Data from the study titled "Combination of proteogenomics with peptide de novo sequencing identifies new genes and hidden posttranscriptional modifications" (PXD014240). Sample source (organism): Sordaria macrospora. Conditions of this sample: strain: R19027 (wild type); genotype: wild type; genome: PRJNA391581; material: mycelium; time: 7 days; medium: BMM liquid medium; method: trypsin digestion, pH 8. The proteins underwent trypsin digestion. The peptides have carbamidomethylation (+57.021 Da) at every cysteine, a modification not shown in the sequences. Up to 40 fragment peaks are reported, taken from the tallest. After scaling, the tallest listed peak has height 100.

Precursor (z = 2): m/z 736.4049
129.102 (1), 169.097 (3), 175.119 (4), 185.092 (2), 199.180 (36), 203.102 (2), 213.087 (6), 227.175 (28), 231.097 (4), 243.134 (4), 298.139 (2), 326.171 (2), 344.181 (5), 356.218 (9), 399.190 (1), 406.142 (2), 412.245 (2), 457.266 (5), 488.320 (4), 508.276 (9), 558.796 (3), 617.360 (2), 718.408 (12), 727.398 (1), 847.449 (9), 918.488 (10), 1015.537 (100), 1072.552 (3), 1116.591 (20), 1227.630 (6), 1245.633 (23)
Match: LLETPAETETLVR 0.99
Modifications: none | Monoisotopic mass: 1470.7930 Da | Precursor mass error: +1.5 ppm | Explained intensity: 97% | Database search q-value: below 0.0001 | Source protein: DUS-like FMN-binding domain-containing protein (SMACR_00230, A0A8S9A400) | Protein's organism: Sordaria macrospora | Observed mass: 1470.795 Da
Annotation: y1 at 175.119; y4 at 488.320; y5 at 617.360; y6 at 718.408; y7 at 847.449; y8 at 918.488; y9 at 1015.537; y9 2+ at 508.276; y10 at 1116.591; y10 2+ at 558.796; y11 at 1245.633; b2 at 227.175; b3 at 356.218; b4 at 457.266; y11-H2O at 1227.630; a2 at 199.180; parent-H2O 2+ at 727.398; internal PA at 169.097; internal ET-CO at 203.102; internal ET-H2O at 213.087; internal ET at 231.097; internal LE at 243.134; internal PAE at 298.139; internal LET-H2O at 326.171; internal LET at 344.181; internal ETPA at 399.190